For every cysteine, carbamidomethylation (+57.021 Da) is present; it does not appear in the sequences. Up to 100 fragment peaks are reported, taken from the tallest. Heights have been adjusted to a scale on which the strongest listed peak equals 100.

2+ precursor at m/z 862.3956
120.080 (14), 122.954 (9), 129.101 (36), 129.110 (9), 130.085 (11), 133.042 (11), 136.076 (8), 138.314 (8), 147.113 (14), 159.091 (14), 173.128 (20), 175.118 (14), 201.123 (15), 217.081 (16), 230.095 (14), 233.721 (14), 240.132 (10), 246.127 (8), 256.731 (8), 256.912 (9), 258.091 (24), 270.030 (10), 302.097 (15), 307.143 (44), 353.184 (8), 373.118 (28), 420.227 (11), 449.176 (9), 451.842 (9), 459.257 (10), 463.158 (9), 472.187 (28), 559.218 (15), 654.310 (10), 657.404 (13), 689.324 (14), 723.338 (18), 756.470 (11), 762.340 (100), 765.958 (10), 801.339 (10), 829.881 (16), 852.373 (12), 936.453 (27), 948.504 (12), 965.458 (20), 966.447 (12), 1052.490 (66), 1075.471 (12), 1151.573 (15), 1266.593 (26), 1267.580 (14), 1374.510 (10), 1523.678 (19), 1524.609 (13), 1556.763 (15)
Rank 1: ISPCDVSLETSDICK
Assignment confidence: very high
Elemental formula: C70H118N18O28S2
Calculated mass: 1722.7804 Da
Mass error: -2.2 ppm
Explained intensity: 60%
Cleavages seen: 10 of 14
Observed mass: 1722.777 Da
Residues whose order the peaks leave open: I1-S2, P3-C4, T10-D12
What each peak is:
y13 2+ 762.340
y9 1052.490
y2 307.143
y1-H2O 129.101
internal PCDV 472.187
internal PCD 373.118
y11 1266.593
internal PC 258.091
y8 965.458
a2 173.128
y13 1523.678
y6 723.338
b2 201.123
internal PCDVS 559.218
y10 1151.573
y1 147.113
y11 isotope 1267.580
internal PC-CO 230.095
y8 isotope 966.447
y7 852.373
imm. C(cam) 133.042
y3 420.227
y1-NH3 130.085

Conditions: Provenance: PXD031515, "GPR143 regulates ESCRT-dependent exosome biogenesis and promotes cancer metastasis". Taxon: Homo sapiens. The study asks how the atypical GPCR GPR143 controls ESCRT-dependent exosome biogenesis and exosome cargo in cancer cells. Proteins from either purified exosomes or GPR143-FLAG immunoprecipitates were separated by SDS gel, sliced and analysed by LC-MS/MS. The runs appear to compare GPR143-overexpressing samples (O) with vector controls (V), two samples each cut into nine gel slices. Instrument used: Q Exactive.